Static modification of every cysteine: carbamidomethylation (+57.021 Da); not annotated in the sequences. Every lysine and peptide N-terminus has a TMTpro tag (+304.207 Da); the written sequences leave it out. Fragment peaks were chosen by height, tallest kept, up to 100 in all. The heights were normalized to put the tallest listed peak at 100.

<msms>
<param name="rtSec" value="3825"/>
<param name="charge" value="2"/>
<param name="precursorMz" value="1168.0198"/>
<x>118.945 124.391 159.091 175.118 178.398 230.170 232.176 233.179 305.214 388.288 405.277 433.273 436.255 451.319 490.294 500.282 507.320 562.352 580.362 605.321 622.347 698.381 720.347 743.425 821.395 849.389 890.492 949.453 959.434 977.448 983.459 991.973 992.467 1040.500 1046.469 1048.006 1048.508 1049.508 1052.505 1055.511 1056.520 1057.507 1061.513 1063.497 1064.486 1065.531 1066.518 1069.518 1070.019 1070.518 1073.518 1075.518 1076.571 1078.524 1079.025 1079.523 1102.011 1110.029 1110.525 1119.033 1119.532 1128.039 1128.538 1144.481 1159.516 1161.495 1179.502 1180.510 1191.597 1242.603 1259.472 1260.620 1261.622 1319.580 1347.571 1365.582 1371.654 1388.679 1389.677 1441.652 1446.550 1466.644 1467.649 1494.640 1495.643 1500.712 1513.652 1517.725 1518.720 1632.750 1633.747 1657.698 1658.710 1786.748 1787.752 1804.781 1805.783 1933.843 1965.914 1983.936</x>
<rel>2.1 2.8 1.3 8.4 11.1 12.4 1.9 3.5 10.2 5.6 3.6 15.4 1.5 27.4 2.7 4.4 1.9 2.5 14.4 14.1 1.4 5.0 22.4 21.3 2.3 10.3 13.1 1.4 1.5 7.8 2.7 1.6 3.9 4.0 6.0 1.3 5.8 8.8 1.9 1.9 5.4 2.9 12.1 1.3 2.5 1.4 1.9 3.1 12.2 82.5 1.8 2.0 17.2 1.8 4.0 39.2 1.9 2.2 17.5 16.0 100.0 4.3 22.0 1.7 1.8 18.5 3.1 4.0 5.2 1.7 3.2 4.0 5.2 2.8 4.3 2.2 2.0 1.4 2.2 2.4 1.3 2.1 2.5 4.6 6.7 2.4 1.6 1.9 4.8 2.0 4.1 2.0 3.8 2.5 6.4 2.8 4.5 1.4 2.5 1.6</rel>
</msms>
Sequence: QGDDEQS[Phospho]DWFYEK (high, 99%)
Molecular formula: C88[13C]14H146N19[15N]4O37P; Precursor mass error: -3.8 ppm; Explained intensity: 38%; Bonds covered: 12 of 12; Source protein: G patch domain-containing protein 2 (GPATCH2, Q9NW75); Protein positions: 278-290; Organism: Homo sapiens
Fragment assignments: 451.319 is y1; 580.362 is y2; 743.425 is y3; 890.492 is y4; 1076.571 is y5; 1191.597 is y6; 433.273 is b1; 490.294 is b2; 605.321 is b3; 720.347 is b4; 849.389 is b5; 977.448 is b6; 1259.472 is b8; 562.352 is y2-H2O; 1260.620 is y7-H3PO4; 1388.679 is y8-H3PO4; 1517.725 is y9-H3PO4; 1632.750 is y10-H3PO4; 1804.781 is y12-H3PO4; 959.434 is b6-H2O; 1046.469 is b7-H3PO4; 1161.495 is b8-H3PO4; 1347.571 is b9-H3PO4; 1494.640 is b10-H3PO4; 1657.698 is b11-H3PO4; 1786.748 is b12-H3PO4; 405.277 is a1; 821.395 is a5; 949.453 is a6; 1119.033 is parent-H3PO4^2; 1159.516 is parent-NH3^2; 159.091 is imm. W; 305.214 is intact tag; 1261.622 is y7-H3PO4 isotope; 1389.677 is y8-H3PO4 isotope; 1495.643 is b10-H3PO4 isotope; 1658.710 is b11-H3PO4 isotope; 1805.783 is y12-H3PO4 isotope

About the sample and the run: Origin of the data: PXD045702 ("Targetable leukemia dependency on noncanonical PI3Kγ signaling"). This one is from Homo sapiens. Conditions of this sample: extract: phosphopeptide enrichment (Fe-NTA). The proteins had been digested by trypsin. Setup: Orbitrap Fusion Lumos, HCD.